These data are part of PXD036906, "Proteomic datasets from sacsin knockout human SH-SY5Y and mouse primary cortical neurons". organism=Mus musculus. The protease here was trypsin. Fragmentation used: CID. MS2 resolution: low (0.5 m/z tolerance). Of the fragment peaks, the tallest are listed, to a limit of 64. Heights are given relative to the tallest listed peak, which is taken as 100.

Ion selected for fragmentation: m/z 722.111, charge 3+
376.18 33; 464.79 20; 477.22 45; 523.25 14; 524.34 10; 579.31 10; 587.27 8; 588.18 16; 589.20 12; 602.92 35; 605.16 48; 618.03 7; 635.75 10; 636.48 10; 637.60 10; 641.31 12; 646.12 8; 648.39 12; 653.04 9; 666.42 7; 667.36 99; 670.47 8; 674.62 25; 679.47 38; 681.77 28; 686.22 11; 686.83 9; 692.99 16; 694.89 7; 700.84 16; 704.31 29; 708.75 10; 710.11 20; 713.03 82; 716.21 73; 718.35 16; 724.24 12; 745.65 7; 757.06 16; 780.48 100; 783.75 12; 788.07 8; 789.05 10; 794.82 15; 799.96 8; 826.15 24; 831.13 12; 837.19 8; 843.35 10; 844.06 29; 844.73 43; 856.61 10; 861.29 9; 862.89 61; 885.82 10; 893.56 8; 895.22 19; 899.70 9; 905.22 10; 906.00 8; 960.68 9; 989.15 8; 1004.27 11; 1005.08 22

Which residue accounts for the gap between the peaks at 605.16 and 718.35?
They sit 113.19 apart, and that matches leucine or isoleucine (L/I) (residue mass 113.08).

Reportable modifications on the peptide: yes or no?
Yes. What should be reported: a TMT 6/10/11-plex tag on the N-terminus, a TMT 6/10/11-plex tag on K2 and a TMT 6/10/11-plex tag on K12.

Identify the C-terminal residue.
K (lysine).

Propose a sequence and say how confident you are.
{"[TMT6plex]-IK[TMT6plex]VEFEELLQTK[TMT6plex]": "firm"}

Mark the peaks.
y1 at 376.18; y2 at 477.22; y3 at 605.16; y4 at 718.35; b4++ at 464.79; b6++ at 602.92; b7++ at 667.36; b9++ at 780.48; b10++ at 844.73; b11++ at 895.22; y3-H2O at 587.27; precursor-H2O+++ at 716.21

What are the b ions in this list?
b4, b6, b7, b9, b10 and b11.